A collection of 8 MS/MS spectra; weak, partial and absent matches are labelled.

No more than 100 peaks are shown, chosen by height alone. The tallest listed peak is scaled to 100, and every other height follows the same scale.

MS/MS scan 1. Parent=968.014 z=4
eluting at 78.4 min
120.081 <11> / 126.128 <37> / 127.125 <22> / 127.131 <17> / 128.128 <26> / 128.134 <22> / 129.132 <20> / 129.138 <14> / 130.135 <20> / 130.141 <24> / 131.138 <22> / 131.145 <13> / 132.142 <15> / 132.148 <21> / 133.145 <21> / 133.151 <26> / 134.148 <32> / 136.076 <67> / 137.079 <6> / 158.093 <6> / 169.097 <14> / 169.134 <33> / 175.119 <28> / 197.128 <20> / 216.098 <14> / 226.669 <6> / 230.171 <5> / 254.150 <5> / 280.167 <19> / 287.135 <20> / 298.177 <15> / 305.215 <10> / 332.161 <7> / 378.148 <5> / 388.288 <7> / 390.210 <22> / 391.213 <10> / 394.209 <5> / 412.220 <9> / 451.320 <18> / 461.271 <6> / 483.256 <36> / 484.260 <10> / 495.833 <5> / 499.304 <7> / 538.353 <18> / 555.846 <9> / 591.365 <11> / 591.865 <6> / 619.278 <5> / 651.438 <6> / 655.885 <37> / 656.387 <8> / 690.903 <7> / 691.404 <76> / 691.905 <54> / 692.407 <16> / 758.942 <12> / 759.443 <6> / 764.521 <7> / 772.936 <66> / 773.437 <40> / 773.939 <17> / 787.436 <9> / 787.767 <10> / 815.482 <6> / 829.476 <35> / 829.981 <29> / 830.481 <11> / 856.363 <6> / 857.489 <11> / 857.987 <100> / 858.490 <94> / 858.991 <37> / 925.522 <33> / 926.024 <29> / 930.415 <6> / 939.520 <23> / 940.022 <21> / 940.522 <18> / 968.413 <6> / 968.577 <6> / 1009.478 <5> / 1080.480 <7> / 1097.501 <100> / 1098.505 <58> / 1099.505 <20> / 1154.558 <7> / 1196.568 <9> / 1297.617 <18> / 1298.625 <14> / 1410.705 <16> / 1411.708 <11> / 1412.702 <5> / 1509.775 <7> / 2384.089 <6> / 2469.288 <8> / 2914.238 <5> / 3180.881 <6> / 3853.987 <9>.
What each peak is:
- 857.99: b10^2+
- 1097.50: y9
- 858.49: b10^2+ 13C
- 691.40: b7^2+
- 136.08: imm Y
- 772.94: b8^2+
- 1098.51: y9 13C
- 691.91: b7^2+ 13C
- 773.44: b8^2+ 13C
- 126.13: reporter
- 858.99: b10^2+ 13C2
- 655.89: b6^2+
- 483.26: int PVTNA
- 829.48: b9^2+
- 169.13: int PV-28
- 134.15: reporter
- 829.98: b9^2+ 13C
- 175.12: y1
- 133.15: reporter
- 128.13: reporter
- 130.14: reporter
- 939.52: b11^2+
- 127.13: reporter
- 390.21: y3
- 131.14: reporter
- 128.13: reporter
- 133.15: reporter
- 940.02: b11^2+ 13C
- 132.15: reporter
- 130.14: reporter
- 1099.51: y9 13C2
- 287.14: int TNA
- 129.13: reporter
- 197.13: int PV
- 280.17: int PVT-18
- 1297.62: y11
- 940.52: b11^2+ 13C2
- 127.13: reporter
- 773.94: b8^2+ 13C2
- 1410.71: y12
- 692.41: b7^2+ 13C2
- 298.18: int PVT
- 132.14: reporter
- 216.10: int TN
- 1298.63: y11 13C
- 169.10: int PA
- 129.14: reporter
- 131.15: reporter
- 1411.71: y12 13C
- 120.08: imm F
- 830.48: b9^2+ 13C2
- 591.37: b5^2+
- 391.21: y3 13C
- 484.26: int PVTNA 13C
- 305.22: cleaved tag
- 412.22: int PVTN
- 1196.57: y10
- 555.85: b4^2+
- 656.39: b6^2+ 13C
- 499.30: b3^2+
- 1080.48: y9-17
- 332.16: int PAY
- 1509.78: y13
- 158.09: y1-17
- 591.87: b5^2+ 13C
- 137.08: imm Y 13C
- 1412.70: y12 13C2
- 619.28: y5
Assignment: [+304.2071]-MK[+304.2071]EIAEAYLGYPVTNAVITVPAYFNDSQR [very strong]
Formula: C164[13C]14H276N38[15N]4O51S
Monoisotopic mass: 3868.0366 Da
Explained intensity: 85%
Bonds covered: 17 of 28
Measured neutral mass: 3868.027 Da

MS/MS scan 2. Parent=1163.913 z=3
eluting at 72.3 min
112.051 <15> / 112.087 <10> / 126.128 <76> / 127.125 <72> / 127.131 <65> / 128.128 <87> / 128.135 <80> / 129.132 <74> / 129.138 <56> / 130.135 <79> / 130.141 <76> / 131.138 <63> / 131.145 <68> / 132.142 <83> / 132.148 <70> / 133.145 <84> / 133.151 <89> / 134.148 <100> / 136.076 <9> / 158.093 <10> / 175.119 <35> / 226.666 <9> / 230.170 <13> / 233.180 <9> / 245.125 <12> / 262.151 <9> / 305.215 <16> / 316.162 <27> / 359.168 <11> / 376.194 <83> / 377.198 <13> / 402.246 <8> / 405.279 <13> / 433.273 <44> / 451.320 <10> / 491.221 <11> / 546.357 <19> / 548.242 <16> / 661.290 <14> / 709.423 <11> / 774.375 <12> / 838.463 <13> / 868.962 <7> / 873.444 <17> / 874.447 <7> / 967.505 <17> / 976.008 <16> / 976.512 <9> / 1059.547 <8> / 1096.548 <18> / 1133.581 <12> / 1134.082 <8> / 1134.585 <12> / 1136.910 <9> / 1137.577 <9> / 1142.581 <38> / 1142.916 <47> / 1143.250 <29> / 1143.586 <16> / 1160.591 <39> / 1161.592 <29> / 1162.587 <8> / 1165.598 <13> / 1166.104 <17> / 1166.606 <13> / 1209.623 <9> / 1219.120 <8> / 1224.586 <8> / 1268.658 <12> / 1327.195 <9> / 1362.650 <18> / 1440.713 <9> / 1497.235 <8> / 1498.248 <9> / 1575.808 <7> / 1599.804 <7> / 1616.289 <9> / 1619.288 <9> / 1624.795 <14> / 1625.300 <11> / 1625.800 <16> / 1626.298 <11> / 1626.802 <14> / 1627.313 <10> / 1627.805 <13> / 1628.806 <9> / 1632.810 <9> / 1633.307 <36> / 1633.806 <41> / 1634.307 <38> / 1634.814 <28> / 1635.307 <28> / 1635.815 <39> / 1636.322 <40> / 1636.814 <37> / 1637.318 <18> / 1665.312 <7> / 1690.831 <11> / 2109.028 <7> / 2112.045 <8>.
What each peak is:
- 134.15: reporter
- 133.15: reporter
- 128.13: reporter
- 133.15: reporter
- 376.19: y3
- 132.14: reporter
- 128.14: reporter
- 130.14: reporter
- 130.14: reporter
- 126.13: reporter
- 129.13: reporter
- 127.13: reporter
- 132.15: reporter
- 131.15: reporter
- 127.13: reporter
- 131.14: reporter
- 129.14: reporter
- 1142.92: precursor-64^3+ 13C
- 433.27: b1
- 1160.59: y11-64
- 1142.58: precursor-64^3+
- 175.12: y1
- 1161.59: y11-64 13C
- 1143.25: precursor-64^3+ 13C2
- 546.36: b2
- 1096.55: b6
- 1362.65: y13-64
- 967.51: b5
- 873.44: y8-64
- 976.01: b13^2+
- 1143.59: precursor-64^3+ 13C3
- 305.22: cleaved tag
- 661.29: y6-64
- 838.46: b4
- 405.28: a1
- 377.20: y3 13C
- 1134.59: b16^2+ 13C2
- 774.38: y7-64
- 245.13: y2-17
- 1133.58: b16^2+
- 709.42: b3
- 491.22: y4
- 359.17: y3-17
- 1690.83: y16-64
- 158.09: y1-17
- 112.09: imm R-17
- 136.08: imm Y
- 262.15: y2
- 976.51: b13^2+ 13C
- 1209.62: b7
- 1059.55: y10-64
- 1134.08: b16^2+ 13C
- 1224.59: y11
- 1162.59: y11-64 13C2
- 874.45: y8-64 13C
Assignment: [+304.2071]-QLYEEEIRELQSQISDTSVVLSM[+15.9949]DNSR [very strong]
Formula: C140[13C]7H242N38[15N]2O55S
Monoisotopic mass: 3488.7265 Da
Explained intensity: 74%
Bonds covered: 13 of 26
Measured neutral mass: 3488.717 Da

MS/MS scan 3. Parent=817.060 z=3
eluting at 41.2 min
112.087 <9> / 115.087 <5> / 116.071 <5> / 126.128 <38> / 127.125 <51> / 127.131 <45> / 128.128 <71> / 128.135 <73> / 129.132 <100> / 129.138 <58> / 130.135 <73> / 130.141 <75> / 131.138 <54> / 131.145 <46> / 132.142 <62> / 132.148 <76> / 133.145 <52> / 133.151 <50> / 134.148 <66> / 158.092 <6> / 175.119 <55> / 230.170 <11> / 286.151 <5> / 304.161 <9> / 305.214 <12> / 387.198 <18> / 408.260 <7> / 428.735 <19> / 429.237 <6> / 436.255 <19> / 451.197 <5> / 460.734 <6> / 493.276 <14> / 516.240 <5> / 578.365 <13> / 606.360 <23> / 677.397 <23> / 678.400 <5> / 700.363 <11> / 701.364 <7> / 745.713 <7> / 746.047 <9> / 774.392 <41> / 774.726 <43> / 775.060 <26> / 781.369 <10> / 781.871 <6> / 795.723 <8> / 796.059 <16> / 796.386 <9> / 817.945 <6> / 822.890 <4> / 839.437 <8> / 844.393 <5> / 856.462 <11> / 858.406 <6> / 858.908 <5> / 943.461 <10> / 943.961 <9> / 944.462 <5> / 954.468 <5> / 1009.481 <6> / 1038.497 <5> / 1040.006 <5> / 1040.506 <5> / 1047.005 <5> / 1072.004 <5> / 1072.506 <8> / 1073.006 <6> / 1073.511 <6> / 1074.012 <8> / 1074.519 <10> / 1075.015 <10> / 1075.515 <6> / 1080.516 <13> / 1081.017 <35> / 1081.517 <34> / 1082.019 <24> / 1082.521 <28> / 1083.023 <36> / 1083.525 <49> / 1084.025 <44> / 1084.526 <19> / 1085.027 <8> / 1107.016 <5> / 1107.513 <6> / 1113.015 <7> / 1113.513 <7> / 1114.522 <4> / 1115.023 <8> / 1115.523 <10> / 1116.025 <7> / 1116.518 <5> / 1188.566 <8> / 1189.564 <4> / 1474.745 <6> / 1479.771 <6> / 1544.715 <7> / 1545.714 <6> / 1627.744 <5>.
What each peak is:
- 129.13: reporter
- 132.15: reporter
- 130.14: reporter
- 128.14: reporter
- 130.14: reporter
- 128.13: reporter
- 134.15: reporter
- 132.14: reporter
- 129.14: reporter
- 175.12: y1
- 131.14: reporter
- 133.15: reporter
- 127.13: reporter
- 133.15: reporter
- 131.15: reporter
- 127.13: reporter
- 126.13: reporter
- 606.36: b3
- 677.40: b4
- 428.74: y7-64^2+
- 436.26: b1
- 387.20: y3-64
- 796.06: precursor-64^3+ 13C
- 493.28: b2
- 578.37: a3
- 305.21: cleaved tag
- 700.36: y6-64
- 856.46: y7-64
- 112.09: imm R-17
- 304.16: y2
- 796.39: precursor-64^3+ 13C2
- 795.72: precursor-64^3+
- 408.26: a1
- 701.36: y6-64 13C
- 460.73: y7^2+
- 429.24: y7-64^2+ 13C
- 158.09: y1-17
- 286.15: y2-18
- 678.40: b4 13C
- 451.20: y3
- 516.24: y4-64
Assignment: [+304.2071]-MGLAM[+15.9949]GGGGGASFDRAIEM[+15.9949]ER [very strong]
Formula: C94[13C]7H166N28[15N]2O34S3
Monoisotopic mass: 2448.1520 Da
Explained intensity: 65%
Bonds covered: 8 of 20
Measured neutral mass: 2448.158 Da

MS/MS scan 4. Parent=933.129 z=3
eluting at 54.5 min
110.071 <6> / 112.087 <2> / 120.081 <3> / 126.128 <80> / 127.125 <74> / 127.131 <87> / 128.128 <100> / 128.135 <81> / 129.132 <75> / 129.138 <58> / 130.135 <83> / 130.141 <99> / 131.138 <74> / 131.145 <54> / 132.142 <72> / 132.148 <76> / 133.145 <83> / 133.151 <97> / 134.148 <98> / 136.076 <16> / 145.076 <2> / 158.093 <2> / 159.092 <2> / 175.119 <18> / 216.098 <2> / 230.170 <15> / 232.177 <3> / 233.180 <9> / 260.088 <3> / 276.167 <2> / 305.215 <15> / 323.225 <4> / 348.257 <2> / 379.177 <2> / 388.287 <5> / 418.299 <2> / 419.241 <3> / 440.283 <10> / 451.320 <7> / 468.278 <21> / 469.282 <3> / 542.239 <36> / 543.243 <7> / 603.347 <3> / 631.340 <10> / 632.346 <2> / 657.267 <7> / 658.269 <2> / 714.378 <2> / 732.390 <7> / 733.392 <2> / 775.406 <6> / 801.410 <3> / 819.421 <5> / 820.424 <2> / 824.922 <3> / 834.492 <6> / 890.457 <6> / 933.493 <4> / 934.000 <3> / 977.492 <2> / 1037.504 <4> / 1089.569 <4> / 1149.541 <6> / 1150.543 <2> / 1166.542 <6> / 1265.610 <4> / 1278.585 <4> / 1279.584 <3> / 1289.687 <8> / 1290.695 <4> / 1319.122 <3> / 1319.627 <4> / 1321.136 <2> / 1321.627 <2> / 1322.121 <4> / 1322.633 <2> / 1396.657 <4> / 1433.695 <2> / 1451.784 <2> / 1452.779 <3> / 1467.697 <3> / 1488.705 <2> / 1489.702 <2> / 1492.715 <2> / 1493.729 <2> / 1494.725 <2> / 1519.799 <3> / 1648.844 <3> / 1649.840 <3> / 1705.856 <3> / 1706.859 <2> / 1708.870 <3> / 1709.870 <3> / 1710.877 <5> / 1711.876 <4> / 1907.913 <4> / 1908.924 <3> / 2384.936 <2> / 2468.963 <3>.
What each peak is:
- 128.13: reporter
- 130.14: reporter
- 134.15: reporter
- 133.15: reporter
- 127.13: reporter
- 133.15: reporter
- 130.14: reporter
- 128.14: reporter
- 126.13: reporter
- 132.15: reporter
- 129.13: reporter
- 131.14: reporter
- 127.13: reporter
- 132.14: reporter
- 129.14: reporter
- 131.15: reporter
- 542.24: y4
- 468.28: b1
- 175.12: y1
- 136.08: imm Y
- 305.22: cleaved tag
- 631.34: b2
- 440.28: a1
- 1289.69: y8
- 732.39: b3
- 543.24: y4 13C
- 657.27: y5
- 1149.54: b8
- 890.46: b5
- 819.42: b4
- 1907.91: y14
- 1278.59: b9
- 1290.70: y8 13C
- 1089.57: y6
- 1648.84: y11
- 801.41: b4-18
- 603.35: a2
- 1649.84: y11 13C
- 1279.58: b9 13C
- 469.28: b1 13C
- 260.09: int SGD
- 1908.92: y14 13C
- 824.92: y11^2+
- 1519.80: y10
- 112.09: imm R-17
- 820.42: b4 13C
- 216.10: int ASG
- 977.49: b6
- 379.18: y3
- 158.09: y1-17
- 714.38: b3-18
- 276.17: y2
- 632.35: b2 13C
- 658.27: y5 13C
- 1150.54: b8 13C
- 733.39: b3 13C
Assignment: [+304.2071]-YYTSASGDEMVSLK[+304.2071]DYCTR [very strong]
Formula: C109[13C]14H191N25[15N]4O40S2
Monoisotopic mass: 2796.3596 Da
Explained intensity: 91%
Bonds covered: 15 of 18
Measured neutral mass: 2796.365 Da

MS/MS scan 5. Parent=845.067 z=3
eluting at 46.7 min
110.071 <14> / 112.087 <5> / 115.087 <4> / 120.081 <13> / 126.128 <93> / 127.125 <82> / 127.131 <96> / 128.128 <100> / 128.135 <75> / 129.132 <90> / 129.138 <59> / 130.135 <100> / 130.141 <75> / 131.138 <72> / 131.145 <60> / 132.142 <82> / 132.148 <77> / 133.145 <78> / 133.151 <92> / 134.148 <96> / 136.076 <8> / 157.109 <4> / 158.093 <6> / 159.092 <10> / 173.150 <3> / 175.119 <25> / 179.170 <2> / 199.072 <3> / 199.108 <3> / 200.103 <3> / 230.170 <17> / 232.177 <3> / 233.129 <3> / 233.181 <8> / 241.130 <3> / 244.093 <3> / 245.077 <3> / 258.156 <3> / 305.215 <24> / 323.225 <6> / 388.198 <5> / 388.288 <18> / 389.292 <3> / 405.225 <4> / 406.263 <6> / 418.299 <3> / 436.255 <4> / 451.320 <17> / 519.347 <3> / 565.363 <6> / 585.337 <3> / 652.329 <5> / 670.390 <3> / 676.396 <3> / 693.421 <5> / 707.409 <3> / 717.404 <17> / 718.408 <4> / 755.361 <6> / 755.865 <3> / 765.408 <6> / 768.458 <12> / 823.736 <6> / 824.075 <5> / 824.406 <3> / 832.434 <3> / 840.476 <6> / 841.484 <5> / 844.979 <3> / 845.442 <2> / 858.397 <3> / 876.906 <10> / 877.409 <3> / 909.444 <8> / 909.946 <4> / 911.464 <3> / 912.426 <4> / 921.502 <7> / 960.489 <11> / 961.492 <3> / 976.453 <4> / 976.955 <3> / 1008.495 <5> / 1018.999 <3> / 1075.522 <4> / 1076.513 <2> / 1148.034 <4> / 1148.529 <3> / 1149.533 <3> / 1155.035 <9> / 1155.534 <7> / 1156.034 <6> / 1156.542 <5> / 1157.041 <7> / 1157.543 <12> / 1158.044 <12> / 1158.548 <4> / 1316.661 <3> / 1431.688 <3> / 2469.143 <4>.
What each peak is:
- 128.13: reporter
- 130.14: reporter
- 134.15: reporter
- 127.13: reporter
- 126.13: reporter
- 133.15: reporter
- 129.13: reporter
- 132.14: reporter
- 127.13: reporter
- 133.15: reporter
- 132.15: reporter
- 128.14: reporter
- 130.14: reporter
- 131.14: reporter
- 131.15: reporter
- 129.14: reporter
- 175.12: y1
- 305.22: cleaved tag
- 717.40: y6-64
- 120.08: imm F
- 960.49: y8-64
- 876.91: b12^2+
- 158.09: y1-17
- 823.74: precursor-64^3+
- 755.36: b10^2+
- 112.09: imm R-17
- 824.08: precursor-64^3+ 13C
- 652.33: b3
- 718.41: y6-64 13C
- 912.43: b13^2+
- 1075.52: y9-64
- 436.26: b1
- 405.23: y3-64
- 157.11: y1-18
- 976.45: b14^2+
- 961.49: y8-64 13C
- 824.41: precursor-64^3+ 13C2
- 877.41: b12^2+ 13C
- 1431.69: y12-64
- 258.16: y2-64
- 1316.66: y11-64
- 755.87: b10^2+ 13C
- 976.96: b14^2+ 13C
- 832.43: y7-64
Assignment: [+304.2071]-MTDTERDQIDQDAQIFM[+15.9949]R [very strong]
Formula: C98[13C]7H170N28[15N]2O38S2
Monoisotopic mass: 2532.1909 Da
Explained intensity: 83%
Bonds covered: 7 of 17
Measured neutral mass: 2532.179 Da

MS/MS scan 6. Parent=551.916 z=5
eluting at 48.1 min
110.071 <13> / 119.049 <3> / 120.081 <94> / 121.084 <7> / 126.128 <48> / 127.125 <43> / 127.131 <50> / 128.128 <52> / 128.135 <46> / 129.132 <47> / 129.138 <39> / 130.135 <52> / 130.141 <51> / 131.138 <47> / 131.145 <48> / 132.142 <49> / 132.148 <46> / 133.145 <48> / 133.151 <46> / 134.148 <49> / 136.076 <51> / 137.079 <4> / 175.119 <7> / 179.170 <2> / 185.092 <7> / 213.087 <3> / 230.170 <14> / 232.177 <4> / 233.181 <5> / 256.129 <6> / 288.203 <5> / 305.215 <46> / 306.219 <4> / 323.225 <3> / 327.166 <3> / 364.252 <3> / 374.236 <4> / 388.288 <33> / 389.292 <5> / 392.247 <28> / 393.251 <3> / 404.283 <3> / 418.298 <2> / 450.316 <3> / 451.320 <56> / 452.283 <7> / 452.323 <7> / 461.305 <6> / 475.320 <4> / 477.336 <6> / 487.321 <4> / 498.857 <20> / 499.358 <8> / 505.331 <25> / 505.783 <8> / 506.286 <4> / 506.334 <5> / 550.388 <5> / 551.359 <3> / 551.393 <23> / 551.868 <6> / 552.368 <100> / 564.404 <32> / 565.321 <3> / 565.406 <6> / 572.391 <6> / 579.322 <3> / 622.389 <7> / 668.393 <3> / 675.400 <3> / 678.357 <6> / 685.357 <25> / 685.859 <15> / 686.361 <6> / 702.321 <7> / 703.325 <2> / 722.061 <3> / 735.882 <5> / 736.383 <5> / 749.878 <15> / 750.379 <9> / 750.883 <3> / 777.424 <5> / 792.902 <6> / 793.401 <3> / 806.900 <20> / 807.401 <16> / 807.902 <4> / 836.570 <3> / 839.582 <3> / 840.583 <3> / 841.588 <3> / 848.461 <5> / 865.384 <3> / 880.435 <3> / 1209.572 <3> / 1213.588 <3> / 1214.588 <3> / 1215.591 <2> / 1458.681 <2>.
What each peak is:
- 120.08: imm F
- 451.32: y1
- 130.14: reporter
- 128.13: reporter
- 130.14: reporter
- 136.08: imm Y
- 127.13: reporter
- 134.15: reporter
- 132.14: reporter
- 133.15: reporter
- 126.13: reporter
- 131.15: reporter
- 129.13: reporter
- 131.14: reporter
- 305.22: cleaved tag
- 132.15: reporter
- 133.15: reporter
- 128.14: reporter
- 127.13: reporter
- 129.14: reporter
- 564.40: y2
- 392.25: b1
- 505.33: b2
- 685.36: b9^2+
- 806.90: b11^2+
- 498.86: y3^2+
- 807.40: b11^2+ 13C
- 749.88: b10^2+
- 685.86: b9^2+ 13C
- 750.38: b10^2+ 13C
- 505.78: b6^2+
- 499.36: y3^2+ 13C
- 452.32: y1 13C
- 185.09: int PD-28
- 121.08: imm F 13C
- 572.39: y4^2+
- 477.34: a2
- 686.36: b9^2+ 13C2
- 565.41: y2 13C
- 506.33: b2 13C
- 137.08: imm Y 13C
- 487.32: b2-18
- 306.22: cleaved tag 13C
- 807.90: b11^2+ 13C2
- 506.29: b6^2+ 13C
- 579.32: b7^2+
- 668.39: b3
- 393.25: b1 13C
- 364.25: a1
- 750.88: b10^2+ 13C2
- 213.09: int PD
- 880.44: b12^2+
Assignment: [+304.2071]-SIYGERFPDENFK[+304.2071]LK[+304.2071] [very strong]
Formula: C109[13C]21H202N24[15N]6O34
Monoisotopic mass: 2754.5526 Da
Explained intensity: 79%
Bonds covered: 11 of 14
Measured neutral mass: 2754.544 Da

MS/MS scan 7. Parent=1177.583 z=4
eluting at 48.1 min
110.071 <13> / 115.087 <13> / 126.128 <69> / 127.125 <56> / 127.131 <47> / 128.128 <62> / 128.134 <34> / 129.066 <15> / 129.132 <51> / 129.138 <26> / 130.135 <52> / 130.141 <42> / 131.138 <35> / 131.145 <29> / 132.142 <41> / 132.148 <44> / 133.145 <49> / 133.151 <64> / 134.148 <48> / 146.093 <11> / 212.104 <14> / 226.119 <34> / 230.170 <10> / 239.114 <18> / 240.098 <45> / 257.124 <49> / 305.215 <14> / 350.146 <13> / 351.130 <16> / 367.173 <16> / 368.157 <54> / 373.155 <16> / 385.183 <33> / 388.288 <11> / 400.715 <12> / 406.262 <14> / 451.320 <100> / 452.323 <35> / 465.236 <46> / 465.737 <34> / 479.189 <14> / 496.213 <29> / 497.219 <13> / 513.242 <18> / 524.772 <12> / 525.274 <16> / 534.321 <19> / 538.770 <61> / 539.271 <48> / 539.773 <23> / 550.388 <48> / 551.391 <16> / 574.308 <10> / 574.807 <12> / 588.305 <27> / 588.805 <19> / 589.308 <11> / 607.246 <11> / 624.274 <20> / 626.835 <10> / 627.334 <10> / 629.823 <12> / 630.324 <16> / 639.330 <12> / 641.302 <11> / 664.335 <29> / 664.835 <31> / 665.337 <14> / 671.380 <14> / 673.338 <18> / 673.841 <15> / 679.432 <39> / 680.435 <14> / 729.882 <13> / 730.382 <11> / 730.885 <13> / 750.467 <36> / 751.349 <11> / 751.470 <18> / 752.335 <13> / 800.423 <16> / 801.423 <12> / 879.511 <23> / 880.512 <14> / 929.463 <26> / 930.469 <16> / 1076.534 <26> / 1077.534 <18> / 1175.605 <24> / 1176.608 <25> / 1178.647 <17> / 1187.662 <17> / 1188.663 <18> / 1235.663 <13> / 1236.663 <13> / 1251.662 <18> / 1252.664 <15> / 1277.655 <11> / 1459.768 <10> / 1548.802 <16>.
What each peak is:
- 451.32: y1
- 126.13: reporter
- 133.15: reporter
- 128.13: reporter
- 538.77: b6^2+
- 127.13: reporter
- 130.14: reporter
- 129.13: reporter
- 257.12: int QQ
- 133.15: reporter
- 539.27: b6^2+ 13C
- 550.39: y2
- 134.15: reporter
- 127.13: reporter
- 465.24: b5^2+
- 132.15: reporter
- 130.14: reporter
- 132.14: reporter
- 679.43: y3
- 750.47: y4
- 131.14: reporter
- 452.32: y1 13C
- 226.12: int PQ
- 128.13: reporter
- 465.74: b5^2+ 13C
- 385.18: int QQQ
- 131.15: reporter
- 588.31: b7^2+
- 129.14: reporter
- 929.46: b5
- 1076.53: b6
- 1176.61: b7 13C
- 1175.61: b7
- 879.51: y5
- 539.77: b6^2+ 13C2
- 588.81: b7^2+ 13C
- 534.32: b2
- 513.24: int QQQQ
- 673.34: b9-18^2+
- 1077.53: b6 13C
- 751.47: y4 13C
- 930.47: b5 13C
- 551.39: y2 13C
- 800.42: b4
- 373.16: int QM[+15.9949]P
- 630.32: b8-18^2+ 13C
- 673.84: b9-18^2+ 13C
- 671.38: b3
- 880.51: y5 13C
- 680.44: y3 13C
- 406.26: b1
- 305.22: cleaved tag
- 110.07: imm H
- 1235.66: y8
- 1236.66: y8 13C
- 730.89: b10-18^2+ 13C2
- 729.88: b10-18^2+
- 400.72: b4^2+
- 629.82: b8-18^2+
- 801.42: b4 13C
- 589.31: b7^2+ 13C2
- 730.38: b10-18^2+ 13C
Assignment: [+304.2071]-TQHEEFVTSLAQQQQQQQQQQQQLQM[+15.9949]PQMEAEVK[+304.2071] [moderate]; [+304.2071]-TQHEEFVTSLAQQQQQQQQQQQQLQMPQM[+15.9949]EAEVK[+304.2071] [very weak]
The site of the modification is ambiguous.
Measured neutral mass: 4706.303 Da

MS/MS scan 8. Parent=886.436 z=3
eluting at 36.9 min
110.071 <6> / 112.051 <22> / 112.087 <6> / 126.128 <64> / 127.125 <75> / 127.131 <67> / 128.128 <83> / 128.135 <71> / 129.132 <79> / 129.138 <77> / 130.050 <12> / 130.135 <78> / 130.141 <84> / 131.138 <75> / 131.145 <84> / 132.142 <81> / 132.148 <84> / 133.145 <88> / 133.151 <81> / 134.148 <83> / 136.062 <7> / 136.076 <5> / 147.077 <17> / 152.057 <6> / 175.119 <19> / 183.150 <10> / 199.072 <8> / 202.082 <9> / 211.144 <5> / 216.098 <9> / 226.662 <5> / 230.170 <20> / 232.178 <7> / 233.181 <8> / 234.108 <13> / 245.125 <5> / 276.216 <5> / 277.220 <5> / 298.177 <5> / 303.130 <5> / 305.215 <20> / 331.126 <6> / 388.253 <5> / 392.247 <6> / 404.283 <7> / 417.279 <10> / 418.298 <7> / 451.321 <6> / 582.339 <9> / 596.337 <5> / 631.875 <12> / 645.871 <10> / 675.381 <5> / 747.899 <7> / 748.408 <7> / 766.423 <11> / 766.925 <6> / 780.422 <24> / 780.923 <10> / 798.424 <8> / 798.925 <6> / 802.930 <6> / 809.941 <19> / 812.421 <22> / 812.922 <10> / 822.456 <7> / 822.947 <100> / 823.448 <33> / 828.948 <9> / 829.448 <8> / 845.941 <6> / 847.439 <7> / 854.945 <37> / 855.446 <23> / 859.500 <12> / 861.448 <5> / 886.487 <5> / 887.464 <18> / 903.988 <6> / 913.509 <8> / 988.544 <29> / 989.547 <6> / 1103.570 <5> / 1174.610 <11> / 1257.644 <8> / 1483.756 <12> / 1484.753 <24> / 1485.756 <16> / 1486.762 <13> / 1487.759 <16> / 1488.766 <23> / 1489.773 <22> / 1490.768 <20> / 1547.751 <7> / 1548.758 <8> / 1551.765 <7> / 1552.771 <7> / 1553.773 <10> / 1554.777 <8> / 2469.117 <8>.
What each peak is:
- 133.15: reporter
- 131.15: reporter
- 130.14: reporter
- 132.15: reporter
- 134.15: reporter
- 128.13: reporter
- 132.14: reporter
- 133.15: reporter
- 129.13: reporter
- 130.14: reporter
- 129.14: reporter
- 127.13: reporter
- 131.14: reporter
- 128.14: reporter
- 127.13: reporter
- 126.13: reporter
- 812.42: b12^2+
- 305.22: cleaved tag
- 147.08: y1
- 234.11: y2
- 645.87: b9^2+
- 812.92: b12^2+ 13C
- 216.10: y2-18
- 747.90: b11^2+
- 112.09: imm R-17
- 331.13: y3-17
- 596.34: b8^2+
Assignment: [+304.2071]-TLNDRSSIVM[+15.9949]GEPISQSSSNSQ [strong]
Formula: C101[13C]7H182N30[15N]2O43S
Monoisotopic mass: 2656.2935 Da
Explained intensity: 61%
Bonds covered: 6 of 21
Measured neutral mass: 2656.286 Da

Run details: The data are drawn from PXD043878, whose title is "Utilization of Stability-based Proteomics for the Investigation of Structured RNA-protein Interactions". The sample material stems from Homo sapiens. Sample details: strain: LNCaP; material: nuclear lysate. The peptides come from proteins digested with trypsin. MS2 spectra: HCD, acquired on Orbitrap Exploris 480.